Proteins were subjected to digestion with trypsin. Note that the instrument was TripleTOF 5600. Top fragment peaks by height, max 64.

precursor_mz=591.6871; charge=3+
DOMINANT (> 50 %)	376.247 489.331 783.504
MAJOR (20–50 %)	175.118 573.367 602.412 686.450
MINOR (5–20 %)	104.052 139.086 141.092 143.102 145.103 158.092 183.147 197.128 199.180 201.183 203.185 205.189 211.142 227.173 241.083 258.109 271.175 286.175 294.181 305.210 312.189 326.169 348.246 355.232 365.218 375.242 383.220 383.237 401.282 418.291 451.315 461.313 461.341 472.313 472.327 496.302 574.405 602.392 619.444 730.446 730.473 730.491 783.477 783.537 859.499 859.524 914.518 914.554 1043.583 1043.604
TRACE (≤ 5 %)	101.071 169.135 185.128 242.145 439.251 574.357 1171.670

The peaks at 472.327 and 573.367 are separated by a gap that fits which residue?
The observed gap, 101.040, agrees with the residue mass of threonine (T), 101.048.

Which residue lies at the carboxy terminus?
R, that is, arginine.

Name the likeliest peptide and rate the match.
[iTRAQ8plex]-ALLQEMPLTALLR
Probability: 0.99
Competing matches: n/a

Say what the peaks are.
101.071 [imm(Q)]; 104.052 [imm(M)]; 158.092 [y1-NH3+]; 175.118 [y1+]; 183.147 [internal-PL-CO]; 185.128 [internal-AL]; 199.180 [internal-LL-CO]; 211.142 [internal-PL]; 227.173 [internal-LL]; 258.109 [internal-QE]; 271.175 [y2-NH3+]; 286.175 [internal-LTA]; 294.181 [internal-PLT-H2O]; 305.210 [intact tag]; 312.189 [internal-PLT]; 348.246 [a1+]; 355.232 [internal-LLQ]; 376.247 [b1+]; 401.282 [y3+]; 461.341 [a2+]; 472.327 [y4+]; 489.331 [b2+]; 573.367 [y5+]; 602.412 [b3+]; 686.450 [y6+]; 730.473 [b4+]; 783.504 [y7+]; 859.524 [b5+]; 914.554 [y8+]; 1043.583 [y9+]

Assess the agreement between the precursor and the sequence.
The calculated value is m/z 591.6918, and the resulting error is -8.0 ppm.

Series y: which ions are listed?
y1, y3, y4, y5, y6, y7, y8 and y9.

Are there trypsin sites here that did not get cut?
The peptide contains none.